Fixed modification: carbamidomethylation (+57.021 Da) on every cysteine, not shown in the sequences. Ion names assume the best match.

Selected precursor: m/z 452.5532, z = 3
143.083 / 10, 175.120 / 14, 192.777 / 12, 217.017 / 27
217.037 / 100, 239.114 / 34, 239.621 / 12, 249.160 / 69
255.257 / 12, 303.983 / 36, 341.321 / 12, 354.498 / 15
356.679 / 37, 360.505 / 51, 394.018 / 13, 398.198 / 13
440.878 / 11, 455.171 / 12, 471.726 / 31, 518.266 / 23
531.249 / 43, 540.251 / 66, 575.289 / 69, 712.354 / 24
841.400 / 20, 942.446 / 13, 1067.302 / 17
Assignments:
mz,ion
175.120,y1
239.114,internal-HT
249.160,a2
356.679,y7++
360.505,y10+++
398.198,y11+++
471.726,y9++
518.266,y5
531.249,y10-H2O++
540.251,y10++
575.289,y6
712.354,y7
841.400,y8
942.446,y9
Top candidate: YIHTEHGGSQAR - near certain
PTMs: none | Monoisotopic mass: 1354.6378 Da | Cleavages seen: 8 of 11 | Precursor neutral mass: 1354.638 Da

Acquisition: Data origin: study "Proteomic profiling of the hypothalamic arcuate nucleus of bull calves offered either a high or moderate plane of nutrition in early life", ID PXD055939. Species: Bos taurus. Digested with trypsin. The instrument was Q Exactive HF, and the fragmentation method was HCD.